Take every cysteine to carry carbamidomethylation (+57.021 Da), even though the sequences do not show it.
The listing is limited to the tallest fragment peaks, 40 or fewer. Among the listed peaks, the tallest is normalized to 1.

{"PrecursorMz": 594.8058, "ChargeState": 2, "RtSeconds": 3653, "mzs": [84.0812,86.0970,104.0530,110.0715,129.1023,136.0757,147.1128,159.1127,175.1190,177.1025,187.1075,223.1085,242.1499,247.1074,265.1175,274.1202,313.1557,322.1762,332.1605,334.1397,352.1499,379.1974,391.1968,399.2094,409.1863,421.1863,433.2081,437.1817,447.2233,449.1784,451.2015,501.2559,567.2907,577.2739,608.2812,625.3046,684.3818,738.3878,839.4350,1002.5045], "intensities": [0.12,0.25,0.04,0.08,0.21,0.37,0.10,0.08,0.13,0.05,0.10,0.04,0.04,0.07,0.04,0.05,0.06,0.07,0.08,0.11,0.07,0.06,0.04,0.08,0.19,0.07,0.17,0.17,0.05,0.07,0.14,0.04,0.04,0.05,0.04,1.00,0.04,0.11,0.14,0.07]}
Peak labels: y1 at 175.1190, y3 at 399.2094, y5 at 625.3046, y5++ at 313.1557, y6 at 738.3878, y7 at 839.4350, y8 at 1002.5045, b2 at 187.1075, y5-NH3 at 608.2812, b3-H2O at 332.1605, b4-H2O at 433.2081, a2 at 159.1127, a3 at 322.1762, internal YT-H2O at 247.1074, internal YT at 265.1175, internal SYT-H2O at 334.1397, internal SYT at 352.1499, Imm-L/I at 86.0970, Imm-H at 110.0715, Imm-Y at 136.0757
Putative peptide: VSYTIPESHR 99%
Matched intensity: 66%; Precursor neutral mass: 1187.597 Da; Order not fixed by the main ion series: V1-S2, P6-E7, S8-H9

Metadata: Sample source (organism): Homo sapiens. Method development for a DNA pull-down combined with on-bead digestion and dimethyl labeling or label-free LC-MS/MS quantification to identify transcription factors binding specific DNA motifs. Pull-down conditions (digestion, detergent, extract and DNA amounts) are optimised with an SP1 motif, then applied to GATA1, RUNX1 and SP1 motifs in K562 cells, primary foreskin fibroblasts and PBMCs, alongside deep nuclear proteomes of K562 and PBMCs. Digestion enzyme: trypsin. The technique used to fragment the peptides was HCD.